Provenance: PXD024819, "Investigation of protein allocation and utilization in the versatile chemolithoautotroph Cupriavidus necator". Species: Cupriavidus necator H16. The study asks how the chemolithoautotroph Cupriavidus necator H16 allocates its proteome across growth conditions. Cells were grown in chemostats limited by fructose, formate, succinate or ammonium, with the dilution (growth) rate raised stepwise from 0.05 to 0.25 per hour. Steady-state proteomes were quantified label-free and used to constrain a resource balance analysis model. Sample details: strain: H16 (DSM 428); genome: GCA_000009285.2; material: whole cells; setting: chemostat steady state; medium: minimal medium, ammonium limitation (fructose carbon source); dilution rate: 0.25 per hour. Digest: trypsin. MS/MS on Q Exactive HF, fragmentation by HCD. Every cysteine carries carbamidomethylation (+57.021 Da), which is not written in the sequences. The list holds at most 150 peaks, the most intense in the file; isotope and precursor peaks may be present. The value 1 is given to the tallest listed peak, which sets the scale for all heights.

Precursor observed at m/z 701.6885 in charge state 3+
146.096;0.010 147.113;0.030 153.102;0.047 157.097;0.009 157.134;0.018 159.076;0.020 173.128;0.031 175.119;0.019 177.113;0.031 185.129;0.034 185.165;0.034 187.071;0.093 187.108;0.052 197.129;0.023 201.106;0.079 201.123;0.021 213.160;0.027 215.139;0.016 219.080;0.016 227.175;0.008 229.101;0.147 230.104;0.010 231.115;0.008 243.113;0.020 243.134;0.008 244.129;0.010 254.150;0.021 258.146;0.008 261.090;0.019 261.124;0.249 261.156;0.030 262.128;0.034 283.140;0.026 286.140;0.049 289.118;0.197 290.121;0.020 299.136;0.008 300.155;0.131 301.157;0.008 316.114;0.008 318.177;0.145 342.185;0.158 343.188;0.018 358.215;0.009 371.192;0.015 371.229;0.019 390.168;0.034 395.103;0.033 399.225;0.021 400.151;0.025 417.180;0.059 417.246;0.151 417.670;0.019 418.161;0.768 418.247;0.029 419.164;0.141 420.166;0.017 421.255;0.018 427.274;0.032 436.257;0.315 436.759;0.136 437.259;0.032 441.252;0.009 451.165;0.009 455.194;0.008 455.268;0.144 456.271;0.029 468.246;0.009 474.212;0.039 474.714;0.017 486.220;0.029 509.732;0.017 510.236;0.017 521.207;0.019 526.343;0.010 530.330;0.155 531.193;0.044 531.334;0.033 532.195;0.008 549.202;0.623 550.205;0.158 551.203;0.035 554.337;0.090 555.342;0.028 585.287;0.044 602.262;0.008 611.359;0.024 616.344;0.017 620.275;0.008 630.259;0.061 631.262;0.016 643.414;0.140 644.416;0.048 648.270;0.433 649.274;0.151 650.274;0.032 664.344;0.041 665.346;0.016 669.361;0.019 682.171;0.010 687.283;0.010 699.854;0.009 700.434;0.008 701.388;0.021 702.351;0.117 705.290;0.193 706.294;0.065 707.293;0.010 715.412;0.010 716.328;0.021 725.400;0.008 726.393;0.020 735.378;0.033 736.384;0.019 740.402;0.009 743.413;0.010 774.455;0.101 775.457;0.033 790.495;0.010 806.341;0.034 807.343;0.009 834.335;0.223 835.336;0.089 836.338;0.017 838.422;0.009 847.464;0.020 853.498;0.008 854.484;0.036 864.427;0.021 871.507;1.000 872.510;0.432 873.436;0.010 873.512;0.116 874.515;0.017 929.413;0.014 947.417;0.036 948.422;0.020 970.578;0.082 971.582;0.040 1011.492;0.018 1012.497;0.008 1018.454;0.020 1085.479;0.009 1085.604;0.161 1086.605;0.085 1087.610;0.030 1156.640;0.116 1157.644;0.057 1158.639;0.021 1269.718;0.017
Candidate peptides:
- [Delta:H(2)C(2)]-DFEMVGEIADVPMILVGNK (confidence 90%)
Modified residues: an acetaldehyde adduct on the N-terminus | Calculated mass: 2102.0428 Da | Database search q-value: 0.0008 | Protein match: Probable extra-cytoplasmic solute receptor (H16_A0198, Q0KF71) | Position in protein: 116-134 | Observed mass: 2102.044 Da
Labelled peaks: 147.113 [y1+], 261.156 [y2+], 318.177 [y3+], 417.246 [y4+], 530.330 [y5+], 643.414 [y6+], 774.455 [y7+], 871.507 [y8+], 436.257 [y8++], 970.578 [y9+], 1085.604 [y10+], 1156.640 [y11+], 1269.718 [y12+], 289.118 [b2+], 418.161 [b3+], 549.202 [b4+], 648.270 [b5+], 705.290 [b6+], 834.335 [b7+], 947.417 [b8+], 1018.454 [b9+], 244.129 [y2-NH3+], 854.484 [y8-NH3+], 400.151 [b3-H2O+], 531.193 [b4-H2O+], 630.259 [b5-H2O+], 687.283 [b6-H2O+], 929.413 [b8-H2O+], 261.124 [a2+], 390.168 [a3+], 521.207 [a4+], 620.275 [a5+], 806.341 [a7+], 157.097 [int. VG], 157.134 [int. IA-CO], 159.076 [int. GE-CO], 185.129 [int. IA], 185.165 [int. LV-CO], 187.071 [int. GE], 197.129 [int. VP], 201.106 [int. PM-CO], 213.160 [int. LV], 215.139 [int. EI-CO], 227.175 [int. IL], 229.101 [int. PM], 231.115 [int. MV], 243.134 [int. EI], 261.090 [int. EM], 286.140 [int. VGE], 300.155 [int. GEI], 342.185 [int. PMI], 358.215 [int. MIL], 371.192 [int. GEIA], 399.225 [int. VGEI], 417.180 [int. EMVG], 441.252 [int. VPMI], 455.268 [int. PMIL], 554.337 [int. PMILV], 611.359 [int. PMILVG], 230.104 [int. PM M+1], 262.128 [a2+ M+1], 290.121 [b2+ M+1], 301.157 [int. GEI M+1], 343.188 [int. PMI M+1], 418.247 [y4+ M+1], 419.164 [b3+ M+1], 420.166 [b3+ M+2], 436.759 [y8++ M+1], 437.259 [y8++ M+2], 456.271 [int. PMIL M+1], 531.334 [y5+ M+1], 532.195 [b4-H2O+ M+1], 550.205 [b4+ M+1], 551.203 [b4+ M+2], 555.342 [int. PMILV M+1], 631.262 [b5-H2O+ M+1], 644.416 [y6+ M+1], 649.274 [b5+ M+1], 650.274 [b5+ M+2], 706.294 [b6+ M+1], 707.293 [b6+ M+2], 775.457 [y7+ M+1], 807.343 [a7+ M+1], 835.336 [b7+ M+1], 836.338 [b7+ M+2], 872.510 [y8+ M+1], 873.512 [y8+ M+2], 874.515 [y8+ M+3], 948.422 [b8+ M+1], 971.582 [y9+ M+1], 1086.605 [y10+ M+1], 1087.610 [y10+ M+2], 1157.644 [y11+ M+1], 1158.639 [y11+ M+2]